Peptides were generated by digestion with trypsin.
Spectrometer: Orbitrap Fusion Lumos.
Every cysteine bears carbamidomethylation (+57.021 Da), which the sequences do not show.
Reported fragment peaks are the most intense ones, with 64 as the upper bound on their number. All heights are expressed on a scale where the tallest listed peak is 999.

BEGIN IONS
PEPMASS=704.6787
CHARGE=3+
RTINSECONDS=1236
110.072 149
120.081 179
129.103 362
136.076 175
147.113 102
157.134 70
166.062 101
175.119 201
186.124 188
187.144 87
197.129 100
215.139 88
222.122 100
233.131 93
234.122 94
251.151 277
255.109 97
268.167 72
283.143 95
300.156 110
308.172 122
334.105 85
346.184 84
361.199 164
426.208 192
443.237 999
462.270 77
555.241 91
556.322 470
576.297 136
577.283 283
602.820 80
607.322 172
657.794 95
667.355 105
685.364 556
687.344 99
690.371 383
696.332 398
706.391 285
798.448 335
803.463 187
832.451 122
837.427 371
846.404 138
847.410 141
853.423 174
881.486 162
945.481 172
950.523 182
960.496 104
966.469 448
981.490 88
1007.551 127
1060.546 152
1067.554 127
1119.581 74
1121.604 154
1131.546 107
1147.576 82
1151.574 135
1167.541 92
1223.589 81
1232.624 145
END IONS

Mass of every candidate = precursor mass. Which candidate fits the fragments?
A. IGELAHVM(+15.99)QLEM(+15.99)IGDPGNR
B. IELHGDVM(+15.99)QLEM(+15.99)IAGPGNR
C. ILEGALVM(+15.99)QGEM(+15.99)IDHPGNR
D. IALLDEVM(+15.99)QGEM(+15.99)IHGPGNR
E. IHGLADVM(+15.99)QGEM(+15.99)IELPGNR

E. In terms of matched b and y ions, the counts are 5 for A, 4 for B, 4 for C, 4 for D and 17 for E.

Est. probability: 0.99
Labelled peaks:
110.072,H immonium
175.119,y(1)
222.122,y(4)(2+)
251.151,b(2)
268.167,int(LPG)
300.156,int(LAD)
308.172,b(3)
334.105,int(GEM(+15.99))
346.184,y(3)
426.208,y(4)-NH3
443.237,y(4)
556.322,y(5)
607.322,b(6)
657.794,b(12)(2+)
667.355,y(6)-H2O
685.364,y(6)
706.391,b(7)
798.448,y(7)
853.423,b(8)
881.486,y(8)-CH4SO
945.481,y(8)
981.490,b(9)
1067.554,y(10)-CH4SO
1131.546,y(10)
1167.541,b(11)